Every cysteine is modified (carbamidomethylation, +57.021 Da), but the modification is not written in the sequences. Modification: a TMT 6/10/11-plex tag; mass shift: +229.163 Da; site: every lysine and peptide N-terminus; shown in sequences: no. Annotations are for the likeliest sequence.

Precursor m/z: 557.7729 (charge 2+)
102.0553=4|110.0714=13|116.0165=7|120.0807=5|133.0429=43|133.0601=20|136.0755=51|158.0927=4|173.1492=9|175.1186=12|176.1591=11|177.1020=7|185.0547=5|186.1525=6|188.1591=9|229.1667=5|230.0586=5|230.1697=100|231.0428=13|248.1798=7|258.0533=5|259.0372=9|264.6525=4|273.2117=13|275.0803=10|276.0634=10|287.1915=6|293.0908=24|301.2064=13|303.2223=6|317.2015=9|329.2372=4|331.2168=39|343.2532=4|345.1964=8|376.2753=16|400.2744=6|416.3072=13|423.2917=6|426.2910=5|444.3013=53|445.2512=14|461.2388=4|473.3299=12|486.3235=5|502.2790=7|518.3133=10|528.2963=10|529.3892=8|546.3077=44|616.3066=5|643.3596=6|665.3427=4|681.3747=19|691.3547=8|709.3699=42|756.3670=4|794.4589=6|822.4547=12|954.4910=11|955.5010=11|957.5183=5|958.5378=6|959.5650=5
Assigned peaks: y_1 = 133.0601, y_2 = 293.0908, b_1 = 317.2015, b_3 = 546.3077, b_4 = 709.3699, b_5 = 822.4547, y_2-H2O = 275.0803, y_2-NH3 = 276.0634, b_3-H2O = 528.2963, b_4-H2O = 691.3547, a_3 = 518.3133, a_4 = 681.3747, a_5 = 794.4589, C(cam) immonium = 133.0429, Y immonium = 136.0755, intact tag = 230.1697
Sequence: SQTYICN - 98%
Theoretical neutral mass: 1113.5327 Da
Cleavages seen: 5 of 6
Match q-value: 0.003
Residues the ladder does not order: Q2-T3

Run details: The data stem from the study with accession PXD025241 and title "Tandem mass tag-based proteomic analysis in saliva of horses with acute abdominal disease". Organism: Equus caballus. Saliva collected by Salivette; acetone precipitation, DTT reduction, iodoacetamide alkylation, trypsin digestion, TMT 6-plex labelling with pooled internal standard; nano-LC (UltiMate 3000 RSLCnano) with Q Exactive Plus MS/MS. Sample details: material: saliva; mixed conditions: acute abdominal disease and healthy horses with pooled internal standard. Digestion of the proteins employed trypsin. The spectra were recorded on Q Exactive Plus.